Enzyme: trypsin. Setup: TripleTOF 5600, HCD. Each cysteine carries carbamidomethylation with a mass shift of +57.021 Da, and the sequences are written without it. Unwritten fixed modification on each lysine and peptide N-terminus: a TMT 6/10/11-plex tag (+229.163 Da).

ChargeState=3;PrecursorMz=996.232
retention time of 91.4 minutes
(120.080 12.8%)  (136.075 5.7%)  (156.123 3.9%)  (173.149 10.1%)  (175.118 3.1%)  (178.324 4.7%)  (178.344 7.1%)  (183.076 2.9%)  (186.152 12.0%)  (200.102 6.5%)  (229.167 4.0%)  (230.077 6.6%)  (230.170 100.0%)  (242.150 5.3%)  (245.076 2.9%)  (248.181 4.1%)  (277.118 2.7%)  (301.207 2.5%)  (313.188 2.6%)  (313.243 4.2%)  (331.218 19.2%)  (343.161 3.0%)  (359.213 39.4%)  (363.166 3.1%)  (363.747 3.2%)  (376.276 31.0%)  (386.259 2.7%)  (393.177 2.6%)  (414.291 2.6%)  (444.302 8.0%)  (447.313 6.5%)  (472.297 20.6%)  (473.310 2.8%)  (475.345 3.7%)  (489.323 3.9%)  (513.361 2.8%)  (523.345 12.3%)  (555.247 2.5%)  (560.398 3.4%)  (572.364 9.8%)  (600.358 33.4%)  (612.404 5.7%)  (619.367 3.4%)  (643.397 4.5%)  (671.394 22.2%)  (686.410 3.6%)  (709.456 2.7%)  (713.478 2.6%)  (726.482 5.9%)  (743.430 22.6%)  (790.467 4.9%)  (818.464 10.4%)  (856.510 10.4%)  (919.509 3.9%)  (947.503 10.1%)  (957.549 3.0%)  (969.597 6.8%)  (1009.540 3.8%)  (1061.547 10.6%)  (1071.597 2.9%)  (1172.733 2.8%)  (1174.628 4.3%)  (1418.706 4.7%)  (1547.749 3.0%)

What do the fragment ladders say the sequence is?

Precursor m/z 996.232 at 3+ works out to 2985.674 Da neutral mass.

The y series is read from the C-terminus and starts from water plus a proton (19.018):
y1 376.276: +357.258 = K(+229.16)
y2 523.345: +147.069 = F
y3 686.410: +163.065 = Y
y4 743.430: +57.020 = G
y5 856.510: +113.080 = L/I
y6 969.597: +113.087 = L/I
Going from the last y ion to the whole peptide (MH+): 2017.08 = an unresolved gap

b series, reading in from the N-terminus, initial value a proton (1.007):
b1 359.213: +358.206 = E with the terminal +229.16
b2 472.297: +113.084 = L/I
b3 600.358: +128.061 = Q
b4 671.394: +71.036 = A
b5 818.464: +147.070 = F
b6 947.503: +129.039 = E
b7 1061.547: +114.044 = N
b8 1174.628: +113.081 = L/I
b10 1418.706: +244.078 = a gap (could be D + E, or M(+15.99) + P, in either order)
b11 1547.749: +129.043 = E

Given the precursor mass, the b ion at 1547.749 and the y ion at 969.597 break bonds that are 470.34 apart: a gap (could be K(+229.16) + L/I, in either order)

Together the steps give ELQAFENL[244.078 Da]E[470.34 Da]LLGYFK, with each open stretch written as its mass. L is written for L/I.

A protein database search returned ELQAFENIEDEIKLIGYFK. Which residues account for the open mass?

244.078 Da is ED, whose residues add up to 244.070.
470.34 Da is IK(tmt), whose residues add up to 470.342.
Its calculated mass is 2985.667 Da, and the precursor gives 2985.674.

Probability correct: 99%
What each peak is:
- y1+, 376.28
- y2+, 523.35
- y3+, 686.41
- y4+, 743.43
- y5+, 856.51
- y6+, 969.60
- b1+, 359.21
- b2+, 472.30
- b3+, 600.36
- b4+, 671.39
- b5+, 818.46
- b6+, 947.50
- b7+, 1061.55
- b8+, 1174.63
- b10+, 1418.71
- b11+, 1547.75
- b13++, 1009.54
- a1+, 331.22
- a2+, 444.30
- a3+, 572.36
- a4+, 643.40
- a5+, 790.47
- a6+, 919.51
- int. QA, 200.10
- int. LQ, 242.15
- int. ED, 245.08
- int. FE, 277.12
- int. LQA, 313.19
- int. EIKL, 713.48
- F immonium, 120.08
- Y immonium, 136.08
- tag ion, 230.17